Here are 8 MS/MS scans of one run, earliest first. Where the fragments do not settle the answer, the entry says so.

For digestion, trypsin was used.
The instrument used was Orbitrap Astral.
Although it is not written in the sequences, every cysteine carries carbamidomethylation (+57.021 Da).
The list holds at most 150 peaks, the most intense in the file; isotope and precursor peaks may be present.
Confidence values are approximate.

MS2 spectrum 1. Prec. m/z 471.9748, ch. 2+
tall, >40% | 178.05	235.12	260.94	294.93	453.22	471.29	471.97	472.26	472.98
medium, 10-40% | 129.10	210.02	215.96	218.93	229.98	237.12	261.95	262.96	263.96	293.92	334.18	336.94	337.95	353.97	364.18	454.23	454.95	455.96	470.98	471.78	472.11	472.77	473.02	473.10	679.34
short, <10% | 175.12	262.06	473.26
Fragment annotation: nothing assigned
Possible identities: not identified

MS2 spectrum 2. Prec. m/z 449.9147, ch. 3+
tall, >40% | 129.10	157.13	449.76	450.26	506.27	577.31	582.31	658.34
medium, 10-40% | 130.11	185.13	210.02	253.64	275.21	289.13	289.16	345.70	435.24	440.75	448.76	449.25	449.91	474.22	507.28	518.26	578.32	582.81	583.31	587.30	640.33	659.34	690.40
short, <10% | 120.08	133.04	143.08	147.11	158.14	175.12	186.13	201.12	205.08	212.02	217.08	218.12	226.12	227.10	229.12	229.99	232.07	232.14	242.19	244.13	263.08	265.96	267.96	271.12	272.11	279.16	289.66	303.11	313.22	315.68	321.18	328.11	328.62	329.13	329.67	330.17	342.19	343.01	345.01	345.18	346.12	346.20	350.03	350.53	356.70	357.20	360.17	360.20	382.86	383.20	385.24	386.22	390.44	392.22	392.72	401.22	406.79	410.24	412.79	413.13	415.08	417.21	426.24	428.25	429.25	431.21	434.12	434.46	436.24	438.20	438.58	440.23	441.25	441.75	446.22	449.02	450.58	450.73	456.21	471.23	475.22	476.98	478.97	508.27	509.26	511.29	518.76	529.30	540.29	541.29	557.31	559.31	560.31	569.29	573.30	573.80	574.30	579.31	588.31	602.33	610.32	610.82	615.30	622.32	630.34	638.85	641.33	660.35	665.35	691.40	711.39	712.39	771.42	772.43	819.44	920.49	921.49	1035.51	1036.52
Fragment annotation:
  577.31 y5
  658.34 b6
  506.27 y4
  289.16 y5^2
  578.32 y5 13C
  449.91 prec^3
  690.40 y6
  659.34 b6 13C
  640.33 b6-H2O
  345.70 y6^2
  253.64 y4^2
  507.28 y4 13C
  771.42 b7
  346.20 y6^2 13C
  638.85 y11^2
  175.12 y1
  329.67 b6^2
  641.33 b6-H2O 13C
  289.66 y5^2 13C
  691.40 y6 13C
  772.43 b7 13C
  426.24 y11^3
  330.17 b6^2 13C
  630.34 y11-NH3^2
  660.35 b6 13C2
  386.22 b7^2
Possible identities:
- AQLHAHIALAM(+15.99)R	outside chance, 25%
- ALQHAHIALAM(+15.99)R	outside chance, 15%
- something unlisted	uncertain, 60%

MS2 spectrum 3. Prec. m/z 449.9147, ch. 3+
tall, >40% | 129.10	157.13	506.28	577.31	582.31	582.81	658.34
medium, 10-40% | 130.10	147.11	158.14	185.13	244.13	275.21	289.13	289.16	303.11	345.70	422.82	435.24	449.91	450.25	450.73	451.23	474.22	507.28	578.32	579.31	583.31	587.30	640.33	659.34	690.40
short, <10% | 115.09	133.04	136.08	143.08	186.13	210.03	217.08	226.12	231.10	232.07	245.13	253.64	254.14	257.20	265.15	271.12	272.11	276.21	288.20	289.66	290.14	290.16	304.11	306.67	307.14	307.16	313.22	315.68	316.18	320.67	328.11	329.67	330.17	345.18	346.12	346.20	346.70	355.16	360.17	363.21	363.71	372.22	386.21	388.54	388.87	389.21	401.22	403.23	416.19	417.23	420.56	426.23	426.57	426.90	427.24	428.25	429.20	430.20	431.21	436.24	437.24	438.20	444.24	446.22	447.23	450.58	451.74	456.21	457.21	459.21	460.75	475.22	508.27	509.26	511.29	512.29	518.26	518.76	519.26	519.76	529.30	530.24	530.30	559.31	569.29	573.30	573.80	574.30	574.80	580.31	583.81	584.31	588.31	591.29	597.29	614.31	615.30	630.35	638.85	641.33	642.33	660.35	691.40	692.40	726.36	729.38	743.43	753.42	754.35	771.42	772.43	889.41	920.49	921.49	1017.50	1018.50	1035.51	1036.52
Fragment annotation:
  577.31 y5
  157.13 a2
  506.28 y4
  658.34 b6
  582.31 y10^2
  582.81 y10^2 13C
  578.32 y5 13C
  289.16 y5^2
  474.22 internal QHAH
  659.34 b6 13C
  690.40 y6
  185.13 b2
  583.31 y10^2 13C2
  450.25 internal LQHA
  449.91 prec^3
  345.70 y6^2
  579.31 y5 13C2
  507.28 y4 13C
  640.33 b6-H2O
  158.14 a2 13C
  771.42 b7
  329.67 b6^2
  346.20 y6^2 13C
  253.64 y4^2
  691.40 y6 13C
  289.66 y5^2 13C
  660.35 b6 13C2
  475.22 internal QHAH 13C
  426.23 y11^3
  583.81 y10^2 13C3
  772.43 b7 13C
  630.35 a6
  641.33 b6-H2O 13C
  388.54 y10^3
  638.85 y11^2
  692.40 y6 13C2
  386.21 b7^2
  580.31 y5 13C3
  426.90 y11^3 13C2
  444.24 prec-NH3^3
  254.14 y4^2 13C
  743.43 a7
  346.70 y6^2 13C2
  753.42 b7-H2O
  186.13 b2 13C
  320.67 b6-H2O^2
  427.24 y11^3 13C3
  642.33 b6-H2O 13C2
  330.17 b6^2 13C
  389.21 y10^3 13C2
  426.57 y11^3 13C
  388.87 y10^3 13C
Possible identities:
- ALQHAHIALAM(+15.99)R	outside chance, 25%
- AQLHAHIALAM(+15.99)R	outside chance, 10%
- something unlisted	favoured, 65%

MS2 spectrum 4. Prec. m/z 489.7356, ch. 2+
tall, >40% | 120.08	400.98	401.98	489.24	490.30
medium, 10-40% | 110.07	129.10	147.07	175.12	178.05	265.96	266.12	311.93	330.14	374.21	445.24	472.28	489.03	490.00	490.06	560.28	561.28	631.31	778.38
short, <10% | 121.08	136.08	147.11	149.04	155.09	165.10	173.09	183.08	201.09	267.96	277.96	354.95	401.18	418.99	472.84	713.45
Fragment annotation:
  120.08 imm. F
  560.28 y5
  631.31 y6
  374.21 y3
  330.14 b3-H2O
  561.28 y5 13C
  175.12 y1
  778.38 y7
  201.09 b2
  183.08 b2-H2O
  173.09 a2
  401.18 b4-H2O
  121.08 imm. F 13C
Possible identities:
- EAFAADAQR	probable, 90%
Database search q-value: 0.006; Order taken from the database: E1-A2, A5-D6, A7-Q8

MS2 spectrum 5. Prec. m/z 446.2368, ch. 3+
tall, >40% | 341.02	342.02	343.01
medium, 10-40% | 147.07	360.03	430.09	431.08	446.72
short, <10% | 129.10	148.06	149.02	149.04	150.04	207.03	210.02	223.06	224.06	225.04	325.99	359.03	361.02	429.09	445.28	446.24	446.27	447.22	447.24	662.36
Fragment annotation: nothing assigned
Possible identities: no peptide assigned

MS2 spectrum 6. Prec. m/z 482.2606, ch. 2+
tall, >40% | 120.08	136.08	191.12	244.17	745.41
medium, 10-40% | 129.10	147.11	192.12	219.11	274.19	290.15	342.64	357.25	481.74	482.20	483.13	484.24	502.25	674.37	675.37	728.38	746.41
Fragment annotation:
  191.12 a2
  120.08 imm. F
  745.41 y7
  244.17 y2
  219.11 b2
  674.37 y6
  746.41 y7 13C
  675.37 y6 13C
  192.12 a2 13C
  290.15 b3
  129.10 y1-H2O
  728.38 y7-NH3
  147.11 y1
Possible identities:
- AFASETLPK	probable, 90%
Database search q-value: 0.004; Order taken from the database: A1-F2, S4-L7

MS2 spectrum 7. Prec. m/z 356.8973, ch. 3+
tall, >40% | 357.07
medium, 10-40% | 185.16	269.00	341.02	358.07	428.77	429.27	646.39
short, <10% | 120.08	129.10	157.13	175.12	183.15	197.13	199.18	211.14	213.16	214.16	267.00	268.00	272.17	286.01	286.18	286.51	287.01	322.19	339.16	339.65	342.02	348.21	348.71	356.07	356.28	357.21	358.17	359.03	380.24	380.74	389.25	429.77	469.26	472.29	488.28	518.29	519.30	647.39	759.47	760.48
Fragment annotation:
  428.77 y7^2
  429.27 y7^2 13C
  185.16 a2
  646.39 y5
  183.15 internal PL-CO
  429.77 y7^2 13C2
  518.29 y4
  759.47 y6
  380.24 y6^2
  175.12 y1
  211.14 internal PL
  647.39 y5 13C
  197.13 internal VP
  213.16 b2
  760.48 y6 13C
  286.18 y7^3
  519.30 y4 13C
  380.74 y6^2 13C
  389.25 y3
  286.51 y7^3 13C
Possible identities:
- LVPLKETIR	secure, 98%
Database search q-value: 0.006; Order taken from the database: L1-V2, T7-I8

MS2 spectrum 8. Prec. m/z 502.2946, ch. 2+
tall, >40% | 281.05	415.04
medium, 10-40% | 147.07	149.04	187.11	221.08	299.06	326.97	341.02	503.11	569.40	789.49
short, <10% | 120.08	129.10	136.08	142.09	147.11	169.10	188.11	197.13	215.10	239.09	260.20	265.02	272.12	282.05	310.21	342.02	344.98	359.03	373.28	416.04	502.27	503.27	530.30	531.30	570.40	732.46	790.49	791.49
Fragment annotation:
  187.11 a2
  789.49 y7
  569.40 y5
  790.49 y7 13C
  215.10 b2
  188.11 a2 13C
  136.08 imm. Y
  147.11 y1
  272.12 b3
  570.40 y5 13C
  260.20 y2
  310.21 internal PVI
  373.28 y3
  129.10 y1-H2O
  791.49 y7 13C2
  732.46 y6
Possible identities:
- DVGYPVIIK	probable, 95%
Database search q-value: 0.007; Order taken from the database: D1-V2, P5-V6